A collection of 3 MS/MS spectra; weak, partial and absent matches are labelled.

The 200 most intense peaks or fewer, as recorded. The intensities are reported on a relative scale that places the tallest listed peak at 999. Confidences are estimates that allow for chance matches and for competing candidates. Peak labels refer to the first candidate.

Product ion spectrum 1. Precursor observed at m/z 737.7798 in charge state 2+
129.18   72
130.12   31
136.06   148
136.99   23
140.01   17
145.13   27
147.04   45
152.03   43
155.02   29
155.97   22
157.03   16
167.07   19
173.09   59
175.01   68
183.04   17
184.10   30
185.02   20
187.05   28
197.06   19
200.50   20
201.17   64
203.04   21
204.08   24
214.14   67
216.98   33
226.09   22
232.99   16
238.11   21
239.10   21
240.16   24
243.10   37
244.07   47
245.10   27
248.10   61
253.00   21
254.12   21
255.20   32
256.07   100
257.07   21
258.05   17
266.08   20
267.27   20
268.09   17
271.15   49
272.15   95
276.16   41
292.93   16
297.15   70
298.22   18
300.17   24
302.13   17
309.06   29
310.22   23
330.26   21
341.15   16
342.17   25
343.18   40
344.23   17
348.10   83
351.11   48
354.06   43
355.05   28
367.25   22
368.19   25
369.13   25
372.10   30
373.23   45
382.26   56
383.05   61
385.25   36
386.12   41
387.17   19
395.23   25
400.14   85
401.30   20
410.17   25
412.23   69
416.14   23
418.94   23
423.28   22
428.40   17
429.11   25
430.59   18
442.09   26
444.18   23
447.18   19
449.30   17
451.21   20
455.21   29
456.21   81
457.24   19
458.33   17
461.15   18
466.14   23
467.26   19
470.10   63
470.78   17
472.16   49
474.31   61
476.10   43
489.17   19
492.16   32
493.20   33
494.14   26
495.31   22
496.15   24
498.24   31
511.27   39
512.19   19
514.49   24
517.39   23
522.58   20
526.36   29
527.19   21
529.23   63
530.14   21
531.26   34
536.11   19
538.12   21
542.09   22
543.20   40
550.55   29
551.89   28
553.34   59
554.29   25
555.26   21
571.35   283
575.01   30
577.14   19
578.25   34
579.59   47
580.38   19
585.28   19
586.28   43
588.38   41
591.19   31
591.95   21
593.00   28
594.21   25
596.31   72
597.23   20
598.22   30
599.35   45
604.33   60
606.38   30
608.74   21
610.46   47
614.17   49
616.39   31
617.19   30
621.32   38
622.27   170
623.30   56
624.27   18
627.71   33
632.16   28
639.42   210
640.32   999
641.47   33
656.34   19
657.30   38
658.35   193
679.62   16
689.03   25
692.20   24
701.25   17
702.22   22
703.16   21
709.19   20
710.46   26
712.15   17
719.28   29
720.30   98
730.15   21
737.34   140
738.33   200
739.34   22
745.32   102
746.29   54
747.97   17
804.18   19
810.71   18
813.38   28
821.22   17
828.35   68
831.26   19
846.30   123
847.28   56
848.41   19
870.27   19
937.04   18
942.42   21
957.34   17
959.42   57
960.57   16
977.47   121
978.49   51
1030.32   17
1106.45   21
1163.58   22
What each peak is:
147.04	y1 +K
248.10	y2 +T
385.25	y3 +H
472.16	y4 +S
529.23	y5 +G
658.35	y6 +E
745.32	y7 +S
846.30	y8 +T
977.47	y9 +M
1106.45	y10 +E
1163.58	y11 +G
145.13	b2 +SG
730.15	b7
640.32	y6-H2O
214.14	b3-H3PO4
271.15	b4-H3PO4
351.11	b4-H2O
400.14	b5-H3PO4
531.26	b6-H3PO4
632.16	b7-H3PO4
719.28	b8-H3PO4
401.30	b5-H3PO4 iso1
530.14	y5 iso1
641.47	y6-H2O iso1
746.29	y7 iso1
847.28	y8 iso1
978.49	y9 iso1
Proposed peptides:
* SGS[Phospho]GEMTSEGSHTK [90%]
* S[Phospho]GSGEMTSEGSHTK [10%]
The site of the modification is ambiguous.

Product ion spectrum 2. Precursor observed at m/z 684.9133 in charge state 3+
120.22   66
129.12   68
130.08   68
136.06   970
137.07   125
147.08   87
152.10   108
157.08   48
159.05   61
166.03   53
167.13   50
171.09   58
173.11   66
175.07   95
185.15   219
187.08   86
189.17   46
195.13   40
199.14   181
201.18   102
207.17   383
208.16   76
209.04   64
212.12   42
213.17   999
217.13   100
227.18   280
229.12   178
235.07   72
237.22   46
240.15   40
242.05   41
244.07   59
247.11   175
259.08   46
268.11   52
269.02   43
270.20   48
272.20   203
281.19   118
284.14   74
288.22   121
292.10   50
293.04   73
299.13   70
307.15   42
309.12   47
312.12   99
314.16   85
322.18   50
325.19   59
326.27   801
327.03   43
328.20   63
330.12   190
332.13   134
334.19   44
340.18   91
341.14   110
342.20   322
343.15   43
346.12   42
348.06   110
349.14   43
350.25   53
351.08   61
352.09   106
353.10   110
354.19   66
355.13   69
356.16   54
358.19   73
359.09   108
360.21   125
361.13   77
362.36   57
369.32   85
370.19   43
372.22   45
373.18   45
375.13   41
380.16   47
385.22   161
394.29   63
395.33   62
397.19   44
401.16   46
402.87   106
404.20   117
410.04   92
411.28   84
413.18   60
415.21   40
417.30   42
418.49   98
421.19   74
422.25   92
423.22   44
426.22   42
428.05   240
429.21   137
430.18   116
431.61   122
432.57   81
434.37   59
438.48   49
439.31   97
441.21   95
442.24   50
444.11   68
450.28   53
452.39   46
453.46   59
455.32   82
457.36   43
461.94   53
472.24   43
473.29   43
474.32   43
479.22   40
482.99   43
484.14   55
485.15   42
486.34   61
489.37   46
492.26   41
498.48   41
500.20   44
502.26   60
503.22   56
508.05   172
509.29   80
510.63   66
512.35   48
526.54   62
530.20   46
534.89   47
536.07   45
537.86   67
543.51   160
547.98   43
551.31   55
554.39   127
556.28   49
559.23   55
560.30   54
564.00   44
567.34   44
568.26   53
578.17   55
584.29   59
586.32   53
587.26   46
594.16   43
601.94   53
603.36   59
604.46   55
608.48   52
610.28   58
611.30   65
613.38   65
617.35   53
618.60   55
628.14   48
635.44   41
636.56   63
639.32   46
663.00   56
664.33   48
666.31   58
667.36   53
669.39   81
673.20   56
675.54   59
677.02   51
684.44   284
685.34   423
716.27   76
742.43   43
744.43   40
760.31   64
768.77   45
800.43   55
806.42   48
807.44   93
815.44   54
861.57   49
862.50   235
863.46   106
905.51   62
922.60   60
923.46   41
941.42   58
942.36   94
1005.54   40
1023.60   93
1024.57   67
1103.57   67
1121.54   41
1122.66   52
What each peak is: none made
Proposed peptides: no confident match

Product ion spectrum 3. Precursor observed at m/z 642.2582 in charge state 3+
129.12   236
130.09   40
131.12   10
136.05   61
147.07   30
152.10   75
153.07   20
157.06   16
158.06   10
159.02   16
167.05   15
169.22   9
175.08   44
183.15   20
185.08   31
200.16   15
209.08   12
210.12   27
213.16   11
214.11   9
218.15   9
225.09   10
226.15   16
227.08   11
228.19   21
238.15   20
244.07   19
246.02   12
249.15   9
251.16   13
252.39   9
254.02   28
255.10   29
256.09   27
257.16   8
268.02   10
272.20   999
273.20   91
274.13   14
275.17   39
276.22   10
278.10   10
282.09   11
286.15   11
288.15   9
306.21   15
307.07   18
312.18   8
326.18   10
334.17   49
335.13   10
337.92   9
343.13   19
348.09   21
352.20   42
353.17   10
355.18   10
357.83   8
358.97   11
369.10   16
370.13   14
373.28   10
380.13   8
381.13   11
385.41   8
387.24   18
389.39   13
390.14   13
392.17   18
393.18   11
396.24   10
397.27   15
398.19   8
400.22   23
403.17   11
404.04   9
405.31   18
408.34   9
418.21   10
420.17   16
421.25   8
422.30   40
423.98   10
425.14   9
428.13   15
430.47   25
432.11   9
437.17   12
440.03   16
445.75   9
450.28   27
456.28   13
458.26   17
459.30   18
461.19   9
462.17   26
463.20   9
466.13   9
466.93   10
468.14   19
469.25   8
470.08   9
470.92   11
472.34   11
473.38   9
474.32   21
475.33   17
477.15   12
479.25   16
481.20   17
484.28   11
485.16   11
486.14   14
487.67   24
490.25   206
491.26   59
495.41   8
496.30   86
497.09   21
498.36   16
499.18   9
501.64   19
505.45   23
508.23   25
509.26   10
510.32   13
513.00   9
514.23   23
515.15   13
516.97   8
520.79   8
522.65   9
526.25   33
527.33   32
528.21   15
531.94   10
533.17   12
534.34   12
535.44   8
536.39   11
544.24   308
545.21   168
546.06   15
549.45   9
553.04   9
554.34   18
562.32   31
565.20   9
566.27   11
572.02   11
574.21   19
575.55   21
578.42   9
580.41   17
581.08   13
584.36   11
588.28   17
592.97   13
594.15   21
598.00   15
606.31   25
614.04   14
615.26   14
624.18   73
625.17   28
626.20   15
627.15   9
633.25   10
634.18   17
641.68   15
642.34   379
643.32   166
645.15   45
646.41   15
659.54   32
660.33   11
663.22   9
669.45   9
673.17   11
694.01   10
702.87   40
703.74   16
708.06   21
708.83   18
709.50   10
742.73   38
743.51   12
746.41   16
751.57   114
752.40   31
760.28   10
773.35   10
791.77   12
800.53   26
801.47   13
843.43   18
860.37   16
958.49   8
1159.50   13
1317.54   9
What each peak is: none made
Proposed peptides: unidentified

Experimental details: The sample was obtained from Mus musculus. Instrument used: Orbitrap Fusion Lumos. The fragment scans are low resolution (about ±0.5 m/z).